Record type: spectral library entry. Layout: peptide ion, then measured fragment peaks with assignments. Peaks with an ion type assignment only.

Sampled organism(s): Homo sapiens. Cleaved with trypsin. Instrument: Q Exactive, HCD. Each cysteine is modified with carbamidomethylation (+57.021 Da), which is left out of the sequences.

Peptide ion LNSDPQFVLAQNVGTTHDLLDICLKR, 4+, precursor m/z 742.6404
110.071 Th, 142 imm(H)
120.081 Th, 999 imm(F)
157.133 Th, 93 int(LA-CO)
175.118 Th, 351 y1
185.128 Th, 126 int(LA)
185.164 Th, 163 int(VL-CO)
200.102 Th, 132 int(AQ)
200.139 Th, 107 a2
211.107 Th, 176 b2-NH3
213.159 Th, 101 int(VL)
226.118 Th, 490 int(PQ)
228.133 Th, 412 b2
373.186 Th, 214 int(PQF)
430.191 Th, 149 b4
472.255 Th, 158 int(PQFV)
576.327 Th, 141 y4
641.849 Th, 101 y10²⁺
655.300 Th, 213 b6
689.414 Th, 217 y5
771.407 Th, 518 y13²⁺
802.368 Th, 311 b7
804.442 Th, 137 y6
820.941 Th, 165 y14²⁺
821.440 Th, 183 y14²⁺ M+1
877.959 Th, 312 y15²⁺
884.410 Th, 112 b8-NH3
901.435 Th, 235 b8
917.528 Th, 92 y7
933.480 Th, 254 y16-NH3²⁺
941.985 Th, 155 y16²⁺
977.507 Th, 314 y17²⁺
978.009 Th, 428 y17²⁺ M+1
1014.532 Th, 101 b9
1025.544 Th, 92 y18-NH3²⁺
1030.613 Th, 110 y8
1034.052 Th, 322 y18²⁺
1083.588 Th, 156 y19²⁺
1145.631 Th, 119 y9
1157.119 Th, 130 y20²⁺
1282.688 Th, 96 y10
Conf.: very high

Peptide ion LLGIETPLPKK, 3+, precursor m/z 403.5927
129.102 Th, 648 y1-H2O
130.086 Th, 199 y1-NH3
147.113 Th, 294 y1
199.180 Th, 926 a2
227.175 Th, 164 b2
275.207 Th, 91 y2
284.198 Th, 108 b3
291.702 Th, 94 y5²⁺
300.155 Th, 131 int(GIE)
354.249 Th, 83 y3-H2O
372.260 Th, 999 y3
397.740 Th, 92 y7-H2O²⁺
582.398 Th, 530 y5
683.445 Th, 292 y6
794.475 Th, 175 y7-H2O
812.487 Th, 344 y7
Conf.: very high

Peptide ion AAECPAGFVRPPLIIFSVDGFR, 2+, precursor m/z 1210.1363
120.081 Th, 22 imm(F)
133.043 Th, 13 imm(C(cam))
143.081 Th, 16 b2
157.108 Th, 13 y1-H2O
158.092 Th, 25 y1-NH3
175.119 Th, 126 y1
272.123 Th, 16 b3
290.082 Th, 17 int(EC)
362.182 Th, 20 y3-NH3
379.208 Th, 999 y3
432.154 Th, 18 b4
477.208 Th, 26 y4-NH3
494.232 Th, 27 y4
680.333 Th, 13 y6
804.336 Th, 14 b8
827.409 Th, 19 y7
986.036 Th, 17 y18-NH3²⁺
994.553 Th, 26 y18²⁺
1042.481 Th, 14 b10-NH3
1059.504 Th, 89 b10
1074.575 Th, 142 y19²⁺
1165.604 Th, 14 y21-H2O²⁺
1201.129 Th, 52 p-H2O²⁺
1201.625 Th, 101 p-NH3²⁺
1360.761 Th, 132 y12
1499.835 Th, 25 y13-NH3
1592.861 Th, 15 b15
1598.919 Th, 16 y14-NH3
1599.909 Th, 17 y14-NH3 M+1
1971.075 Th, 20 y18-NH3
2041.071 Th, 236 b19
Conf.: very high

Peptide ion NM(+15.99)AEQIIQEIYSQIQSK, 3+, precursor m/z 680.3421
129.102 Th, 277 y1-H2O
130.086 Th, 76 y1-NH3
136.075 Th, 611 imm(Y)
147.112 Th, 132 y1
198.086 Th, 67 b2-CH4SO
216.097 Th, 198 int(SQ)
230.113 Th, 80 int(EQ-CO)
234.143 Th, 288 y2
240.096 Th, 109 int(EQ-H2O)
242.148 Th, 313 int(QI)
251.100 Th, 60 int(YS)
258.107 Th, 471 int(EQ)
262.084 Th, 280 b2
329.143 Th, 73 int(AEQ)
333.121 Th, 140 b3
344.192 Th, 167 y3-H2O
345.175 Th, 178 y3-NH3
362.201 Th, 261 y3
371.190 Th, 186 int(EQI)
379.158 Th, 90 int(YSQ)
462.162 Th, 226 b4
475.285 Th, 247 y4
492.243 Th, 82 int(IYSQ)
590.220 Th, 442 b5
639.304 Th, 80 b6-CH4SO
686.279 Th, 161 b6-NH3
690.374 Th, 682 y6
703.303 Th, 876 b6
799.360 Th, 69 b7-NH3
816.389 Th, 305 b7
836.416 Th, 74 y7-NH3
853.436 Th, 999 y7
944.451 Th, 68 b8
966.517 Th, 281 y8
1056.462 Th, 66 b9-NH3
1073.489 Th, 198 b9
1095.561 Th, 297 y9
1206.595 Th, 148 y10-NH3
1223.618 Th, 174 y10
Conf.: very high

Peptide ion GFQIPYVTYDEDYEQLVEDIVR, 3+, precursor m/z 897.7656
120.081 Th, 263 imm(F)
136.076 Th, 395 imm(Y)
175.119 Th, 288 y1
177.103 Th, 317 a2
201.124 Th, 87 int(VT)
205.098 Th, 393 b2
214.155 Th, 81 int(QI-CO)
229.119 Th, 43 int(VE)
233.129 Th, 222 int(PY-CO)
237.124 Th, 93 int(TY-CO)
240.099 Th, 50 int(EQ-H2O)
242.150 Th, 69 int(QI)
245.077 Th, 54 int(DE)
251.103 Th, 42 int(YD-CO)
257.160 Th, 38 y2-NH3
258.109 Th, 37 int(EQ)
261.124 Th, 400 int(PY)
265.119 Th, 67 int(TY)
274.187 Th, 130 y2
276.135 Th, 45 int(FQ)
279.097 Th, 49 int(YD)
293.113 Th, 37 int(YE)
305.161 Th, 48 a3
333.156 Th, 999 b3
360.105 Th, 62 int(DED)
360.192 Th, 190 int(PYV)
380.146 Th, 41 int(TYD)
387.271 Th, 195 y3
418.245 Th, 56 a4
446.241 Th, 148 b4
461.241 Th, 89 int(PYVT)
477.276 Th, 53 y8-H2O²⁺
502.300 Th, 195 y4
523.169 Th, 36 int(YDED)
631.342 Th, 479 y5
730.410 Th, 624 y6
739.330 Th, 70 int(PYVTYD)
805.423 Th, 111 b7
843.494 Th, 318 y7
954.529 Th, 90 y8-NH3
971.554 Th, 204 y8
1100.597 Th, 175 y9
1263.662 Th, 89 y10
1378.691 Th, 76 y11
1507.723 Th, 63 y12
1622.757 Th, 97 y13
1785.836 Th, 44 y14
1886.878 Th, 70 y15
Conf.: very high

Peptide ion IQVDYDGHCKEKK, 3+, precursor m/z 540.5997
110.072 Th, 207 imm(H)
129.103 Th, 999 y1-H2O
130.087 Th, 263 y1-NH3
136.076 Th, 336 imm(Y)
147.113 Th, 420 y1
187.108 Th, 43 int(VD-CO)
214.155 Th, 74 a2
215.103 Th, 146 int(VD)
225.123 Th, 303 b2-NH3
242.150 Th, 669 b2
251.103 Th, 101 int(DY-CO)
275.208 Th, 311 y2
279.098 Th, 80 int(DY)
386.242 Th, 80 y3-H2O
394.126 Th, 43 int(DYD)
404.251 Th, 78 y3
434.728 Th, 63 y7-H2O²⁺
443.733 Th, 319 y7²⁺
501.248 Th, 136 y8²⁺
573.775 Th, 111 y9-H2O²⁺
582.776 Th, 585 y9²⁺
631.285 Th, 87 y10-H2O²⁺
640.290 Th, 495 y10²⁺
680.816 Th, 200 y11-H2O²⁺
681.310 Th, 134 y11-NH3²⁺
689.825 Th, 798 y11²⁺
692.377 Th, 140 y5
744.852 Th, 180 y12-H2O²⁺
745.343 Th, 491 y12-NH3²⁺
753.858 Th, 88 y12²⁺
829.439 Th, 82 y6
886.458 Th, 187 y7
1001.490 Th, 83 y8
1164.559 Th, 71 y9
1279.584 Th, 82 y10
Conf.: very high